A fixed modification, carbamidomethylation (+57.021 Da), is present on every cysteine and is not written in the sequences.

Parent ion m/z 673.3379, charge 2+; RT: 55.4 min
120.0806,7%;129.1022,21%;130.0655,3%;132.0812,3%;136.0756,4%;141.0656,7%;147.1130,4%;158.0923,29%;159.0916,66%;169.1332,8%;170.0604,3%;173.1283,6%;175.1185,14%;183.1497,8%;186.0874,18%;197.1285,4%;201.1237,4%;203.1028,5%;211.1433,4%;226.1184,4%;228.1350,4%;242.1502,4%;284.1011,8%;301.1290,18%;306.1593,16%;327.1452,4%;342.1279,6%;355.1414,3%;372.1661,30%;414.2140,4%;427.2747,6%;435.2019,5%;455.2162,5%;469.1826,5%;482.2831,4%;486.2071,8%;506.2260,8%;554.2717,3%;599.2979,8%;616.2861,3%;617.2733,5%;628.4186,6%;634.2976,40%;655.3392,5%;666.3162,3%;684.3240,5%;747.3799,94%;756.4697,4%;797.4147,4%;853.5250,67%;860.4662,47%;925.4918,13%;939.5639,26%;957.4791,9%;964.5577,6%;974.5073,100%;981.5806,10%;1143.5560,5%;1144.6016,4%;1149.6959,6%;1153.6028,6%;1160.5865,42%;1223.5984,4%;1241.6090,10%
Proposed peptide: NAWNIIQAEMR, secure
Modifications: none; Error: +0.3 ppm; Share of listed intensity explained: 64%; Backbone bonds with an ion: 8 of 10; Source protein: Tetraspanin-9 (TSPAN9, O75954); Organism: Homo sapiens; Stretches of unproven order: N1-A2, Q7-A8
Fragment ions:
158.0923  a2
159.0916  immonium W
175.1185  y1
186.0874  b2
228.1350  int(NI)
242.1502  int(IQ)
301.1290  int(WN)
306.1593  y2
355.1414  b3-NH3
372.1661  b3
414.2140  int(WNI)
435.2019  y3
469.1826  b4-NH3
486.2071  b4
599.2979  b5
616.2861  y5-H2O
617.2733  y5-NH3
634.2976  y5
747.3799  y6
860.4662  y7
957.4791  y8-NH3
974.5073  y8
1143.5560  y9-NH3
1160.5865  y9
Probable second peptide in the scan: LKPEDITQIQPQQLVLR, 3+, precursor 673.73. Ions: y6 756.4697, y7 853.5250, b8 925.4918, y8 981.5806

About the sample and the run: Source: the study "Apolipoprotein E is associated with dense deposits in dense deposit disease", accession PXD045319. The sample comes from Homo sapiens. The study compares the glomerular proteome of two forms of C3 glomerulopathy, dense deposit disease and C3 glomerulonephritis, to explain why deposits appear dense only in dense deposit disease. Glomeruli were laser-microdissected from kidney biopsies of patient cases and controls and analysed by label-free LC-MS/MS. Conditions of this sample: material: laser-microdissected glomeruli (FFPE kidney biopsy). Digestion of the proteins employed trypsin.